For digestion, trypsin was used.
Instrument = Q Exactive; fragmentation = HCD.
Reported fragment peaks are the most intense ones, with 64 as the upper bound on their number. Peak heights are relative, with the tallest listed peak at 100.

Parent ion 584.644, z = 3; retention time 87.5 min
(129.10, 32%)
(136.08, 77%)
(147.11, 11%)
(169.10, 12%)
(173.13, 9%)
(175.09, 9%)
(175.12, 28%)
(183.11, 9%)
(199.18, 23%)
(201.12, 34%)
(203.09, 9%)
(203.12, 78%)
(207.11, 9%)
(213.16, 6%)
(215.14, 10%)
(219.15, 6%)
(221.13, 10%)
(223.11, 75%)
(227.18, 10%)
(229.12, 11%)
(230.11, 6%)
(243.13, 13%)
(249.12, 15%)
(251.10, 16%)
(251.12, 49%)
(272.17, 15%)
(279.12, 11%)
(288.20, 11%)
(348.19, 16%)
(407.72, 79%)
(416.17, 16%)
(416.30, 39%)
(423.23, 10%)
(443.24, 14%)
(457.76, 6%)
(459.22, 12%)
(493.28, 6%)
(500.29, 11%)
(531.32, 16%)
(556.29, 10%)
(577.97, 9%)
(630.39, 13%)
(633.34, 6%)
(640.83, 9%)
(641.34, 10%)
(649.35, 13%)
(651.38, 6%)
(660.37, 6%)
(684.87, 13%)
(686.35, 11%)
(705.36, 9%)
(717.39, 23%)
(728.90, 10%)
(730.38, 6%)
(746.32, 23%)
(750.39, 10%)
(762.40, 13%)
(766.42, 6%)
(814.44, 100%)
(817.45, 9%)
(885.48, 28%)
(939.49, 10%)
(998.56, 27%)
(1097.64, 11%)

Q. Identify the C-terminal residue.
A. Lysine, K.

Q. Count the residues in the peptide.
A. It contains 15 residues.

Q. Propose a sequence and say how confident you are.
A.
1. FMQTFVLAPGEDIRK (confidence 99%)

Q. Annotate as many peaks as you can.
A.
129.10,y1-H2O
147.11,y1
251.12,a2
279.12,b2
348.19,int TFV
407.72,y7^2+
416.30,y3
443.24,y8^2+
531.32,y4
660.37,y5
717.39,y6
728.90,y13-NH3^2+
814.44,y7
885.48,y8
998.56,y9
1097.64,y10

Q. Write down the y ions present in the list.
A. y1, y3, y4, y5, y6, y7, y8, y9 and y10.

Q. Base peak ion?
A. m/z: 814.44 | Ion: y7 | Description: the last 7 residues (PGEDIRK), charge 1+

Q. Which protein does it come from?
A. NTF2 domain-containing protein (NEMVEDRAFT_v1g38704, A7RFQ7), residues 107 to 121.